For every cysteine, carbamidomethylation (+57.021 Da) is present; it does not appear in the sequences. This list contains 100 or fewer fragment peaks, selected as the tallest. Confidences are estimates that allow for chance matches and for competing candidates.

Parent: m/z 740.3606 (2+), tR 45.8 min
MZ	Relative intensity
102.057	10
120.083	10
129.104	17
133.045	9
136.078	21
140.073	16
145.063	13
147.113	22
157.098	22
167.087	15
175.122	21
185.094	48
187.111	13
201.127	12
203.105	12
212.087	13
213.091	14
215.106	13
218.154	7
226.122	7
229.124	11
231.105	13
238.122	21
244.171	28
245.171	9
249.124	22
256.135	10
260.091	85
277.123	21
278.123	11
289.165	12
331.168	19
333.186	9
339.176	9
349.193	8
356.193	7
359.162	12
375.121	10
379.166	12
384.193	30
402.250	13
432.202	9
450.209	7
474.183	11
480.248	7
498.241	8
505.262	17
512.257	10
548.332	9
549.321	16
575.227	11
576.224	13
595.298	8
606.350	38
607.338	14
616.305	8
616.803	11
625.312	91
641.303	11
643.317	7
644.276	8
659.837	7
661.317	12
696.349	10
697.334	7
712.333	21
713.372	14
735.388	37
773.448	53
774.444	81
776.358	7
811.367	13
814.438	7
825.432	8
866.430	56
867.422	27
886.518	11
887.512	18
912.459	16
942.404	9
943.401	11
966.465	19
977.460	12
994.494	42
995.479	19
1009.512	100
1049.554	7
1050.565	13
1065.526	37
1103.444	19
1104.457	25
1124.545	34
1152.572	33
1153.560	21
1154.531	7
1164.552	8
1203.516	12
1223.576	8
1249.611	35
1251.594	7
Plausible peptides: {"ETPSAQMEGFLNR": "99%"}
Elemental formula: C62H98N18O22S; Calculated mass: 1478.6824 Da; Precursor mass error: +16.4 ppm; Explained intensity: 29%; Bond coverage: 11 of 12; Organism: Homo sapiens; Precursor neutral mass: 1478.707 Da; Termini: one end was not made by the enzyme; Order taken from the database: E1-T2
Explained peaks: 102.057 = a1, 120.083 = F immonium, 175.122 = y1, 203.105 = a2, 213.091 = b2-H2O, 289.165 = y2, 384.193 = internal PSAQ, 402.250 = y3, 549.321 = y4, 606.350 = y5, 616.305 = y11-H2O++, 616.803 = y11-NH3++, 625.312 = y11++, 644.276 = internal PSAQME, 735.388 = y6, 866.430 = y7, 977.460 = y8-NH3, 994.494 = y8, 1065.526 = y9, 1152.572 = y10, 1249.611 = y11

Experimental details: Species of origin: Homo sapiens. The peptides come from proteins digested with trypsin. Fragmentation by HCD; spectra measured on Q Exactive.